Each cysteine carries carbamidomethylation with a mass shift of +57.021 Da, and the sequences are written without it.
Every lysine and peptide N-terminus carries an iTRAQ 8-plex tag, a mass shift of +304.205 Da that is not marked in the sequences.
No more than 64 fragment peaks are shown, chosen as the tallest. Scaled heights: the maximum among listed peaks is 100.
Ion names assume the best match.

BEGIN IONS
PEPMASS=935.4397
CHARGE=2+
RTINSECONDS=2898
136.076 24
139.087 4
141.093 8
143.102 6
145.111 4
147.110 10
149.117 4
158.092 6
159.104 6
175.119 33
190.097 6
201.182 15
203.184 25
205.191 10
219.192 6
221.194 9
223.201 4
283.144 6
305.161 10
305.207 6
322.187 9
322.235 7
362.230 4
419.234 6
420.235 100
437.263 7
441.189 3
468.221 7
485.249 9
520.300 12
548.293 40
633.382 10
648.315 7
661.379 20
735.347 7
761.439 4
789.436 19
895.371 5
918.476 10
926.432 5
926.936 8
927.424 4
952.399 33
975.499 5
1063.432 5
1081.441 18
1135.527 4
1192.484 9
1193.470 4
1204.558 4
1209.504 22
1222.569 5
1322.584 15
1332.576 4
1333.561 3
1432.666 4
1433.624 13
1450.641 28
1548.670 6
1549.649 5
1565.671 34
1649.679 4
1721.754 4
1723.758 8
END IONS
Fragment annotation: 175.12 -> y1 +R, 322.19 -> y2 +F, 485.25 -> y3 +Y, 648.32 -> y4 +Y, 735.35 -> y5 +S, 895.37 -> y6 +C, 952.40 -> y7 +G, 1081.44 -> y8 +E, 1209.50 -> y9 +Q, 1322.58 -> y10 +L, 1450.64 -> y11 +Q, 420.24 -> b1 +D, 548.29 -> b2 +Q, 661.38 -> b3 +L, 789.44 -> b4 +Q, 918.48 -> b5 +E, 975.50 -> b6 +G, 1135.53 -> b7 +C, 1222.57 -> b8 +S, 1548.67 -> b10 +YY, 158.09 -> y1-NH3, 305.16 -> y2-NH3, 468.22 -> y3-NH3, 1063.43 -> y8-H2O, 1192.48 -> y9-NH3, 1433.62 -> y11-NH3, 1204.56 -> b8-H2O, 520.30 -> a2, 633.38 -> a3, 761.44 -> a4, 926.43 -> parent-H2O++, 926.94 -> parent-NH3++, 136.08 -> Imm-Y
Peptide candidates:
- DQLQEGCSYYFR (almost certain, 99%)
PTMs: only the fixed ones
Calculated monoisotopic mass: 1868.8670 Da
Mass error: -1.2 ppm
Backbone bonds with an ion: 11 of 11
Termini: one end was not made by the enzyme
Order not fixed by the main ion series: none

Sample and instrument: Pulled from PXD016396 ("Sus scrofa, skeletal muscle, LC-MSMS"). Sampled organism(s): Sus scrofa domesticus. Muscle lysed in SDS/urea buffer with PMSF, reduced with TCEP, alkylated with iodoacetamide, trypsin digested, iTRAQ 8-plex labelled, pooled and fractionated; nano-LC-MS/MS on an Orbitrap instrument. The sample: run type: fraction series; strain: Duroc x Landrace x Large White crossbred; material: longissimus dorsi skeletal muscle; multiplexed diets: control (1.31% lysine), lysine deficiency (0.83% lysine), lysine rescue, pooled reference; fraction: 12. Protease used: trypsin. Precursors were fragmented using HCD; instrument: Orbitrap Fusion.